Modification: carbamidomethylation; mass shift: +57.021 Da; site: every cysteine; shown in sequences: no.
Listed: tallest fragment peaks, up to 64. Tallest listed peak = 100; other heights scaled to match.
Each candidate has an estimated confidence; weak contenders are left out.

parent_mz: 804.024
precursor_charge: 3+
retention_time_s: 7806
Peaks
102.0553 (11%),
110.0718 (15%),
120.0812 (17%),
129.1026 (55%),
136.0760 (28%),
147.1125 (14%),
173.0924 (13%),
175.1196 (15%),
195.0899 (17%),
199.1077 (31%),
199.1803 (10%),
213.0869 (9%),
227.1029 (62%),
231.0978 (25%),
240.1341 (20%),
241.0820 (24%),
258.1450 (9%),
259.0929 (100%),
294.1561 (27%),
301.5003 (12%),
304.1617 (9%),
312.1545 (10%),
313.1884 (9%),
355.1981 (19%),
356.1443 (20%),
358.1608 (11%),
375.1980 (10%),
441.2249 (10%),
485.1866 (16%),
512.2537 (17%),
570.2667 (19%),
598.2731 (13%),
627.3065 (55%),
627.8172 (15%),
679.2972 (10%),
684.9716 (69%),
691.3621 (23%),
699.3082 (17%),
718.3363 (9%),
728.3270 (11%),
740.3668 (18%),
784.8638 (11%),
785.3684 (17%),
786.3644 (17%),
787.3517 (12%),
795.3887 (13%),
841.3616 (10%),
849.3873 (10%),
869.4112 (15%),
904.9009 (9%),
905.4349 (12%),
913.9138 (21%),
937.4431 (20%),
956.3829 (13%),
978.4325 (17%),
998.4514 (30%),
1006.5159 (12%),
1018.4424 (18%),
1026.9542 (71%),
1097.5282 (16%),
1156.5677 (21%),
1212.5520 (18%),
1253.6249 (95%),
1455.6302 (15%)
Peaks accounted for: {"175.1196": "y1", "304.1617": "y2", "375.1980": "y3", "512.2537": "y4", "740.3668": "y6", "869.4112": "y7", "998.4514": "y8", "1097.5282": "y9", "1212.5520": "y10", "1455.6302": "y12", "728.3270": "y12^2", "784.8638": "y13^2", "849.3873": "y14^2", "913.9138": "y15^2", "978.4325": "y16^2", "1026.9542": "y17^2", "684.9716": "y17^3", "259.0929": "b2", "358.1608": "b3", "1018.4424": "b17^2", "598.2731": "y10-NH3^2", "904.9009": "y15-H2O^2", "241.0820": "b2-H2O", "102.0553": "a1", "231.0978": "a2", "356.1443": "int(PEE)", "485.1866": "int(PEEE)", "110.0718": "immonium H", "785.3684": "y13^2 13C"}
Candidates:
#1 EEVPEEELNEDVEEIDHAER | near certain, 99%
Modifications: none
Intensity explained: 47%
Bond coverage: 16 of 19
Organism: Gallus gallus
Measured neutral mass: 2409.050 Da

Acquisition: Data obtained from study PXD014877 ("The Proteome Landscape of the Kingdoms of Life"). Experimental condition: organism: Gallus gallus; fraction: high-pH fraction 7. Proteolysis was carried out with trypsin. Spectra from Q Exactive, fragmentation method HCD.